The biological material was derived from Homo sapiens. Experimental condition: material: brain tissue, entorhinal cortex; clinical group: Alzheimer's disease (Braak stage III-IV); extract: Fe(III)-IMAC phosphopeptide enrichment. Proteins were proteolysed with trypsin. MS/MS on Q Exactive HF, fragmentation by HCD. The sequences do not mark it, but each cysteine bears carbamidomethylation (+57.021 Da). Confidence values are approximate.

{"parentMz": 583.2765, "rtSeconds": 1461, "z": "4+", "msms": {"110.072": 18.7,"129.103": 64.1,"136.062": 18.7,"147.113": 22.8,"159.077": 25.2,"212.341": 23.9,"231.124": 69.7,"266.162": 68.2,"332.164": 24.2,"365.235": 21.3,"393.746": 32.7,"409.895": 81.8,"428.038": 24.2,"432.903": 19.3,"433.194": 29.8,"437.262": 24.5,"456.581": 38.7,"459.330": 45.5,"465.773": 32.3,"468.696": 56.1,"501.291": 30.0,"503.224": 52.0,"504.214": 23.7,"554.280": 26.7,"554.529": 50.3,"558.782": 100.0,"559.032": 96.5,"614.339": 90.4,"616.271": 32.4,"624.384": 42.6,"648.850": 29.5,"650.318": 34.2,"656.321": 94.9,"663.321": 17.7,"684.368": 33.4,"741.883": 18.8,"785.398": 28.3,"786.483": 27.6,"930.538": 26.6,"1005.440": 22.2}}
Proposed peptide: KHPGGGESDAS[Phospho]PEAGSGGGGVALKK 99%
Mods: phosphorylation on S11 | Error: +3.0 ppm | Matched intensity: 66% | Bond coverage: 11 of 24 | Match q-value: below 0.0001 | Protein match: Large neutral amino acids transporter small subunit 2 (SLC7A8, Q9UHI5) | Position in protein: 14-38
Explained peaks: 147.113 (y1); 459.330 (y4); 365.235 (y8++); 786.483 (y9); 393.746 (y9++); 437.262 (y10++); 930.538 (y11); 465.773 (y11++); 501.291 (y12++); 614.339 (y14++); 409.895 (y14+++); 266.162 (b2); 663.321 (b7); 332.164 (b7++); 433.194 (b9++); 129.103 (y1-H2O); 648.850 (y15-H3PO4++); 684.368 (y16-H3PO4++); 741.883 (y17-H3PO4++); 785.398 (y18-H3PO4++); 1005.440 (b11-H3PO4); 503.224 (b11-H3PO4++); 616.271 (b13-H3PO4++); 558.782 (precursor-H3PO4++++); 110.072 (immonium H); 559.032 (precursor-H3PO4++++ isotope)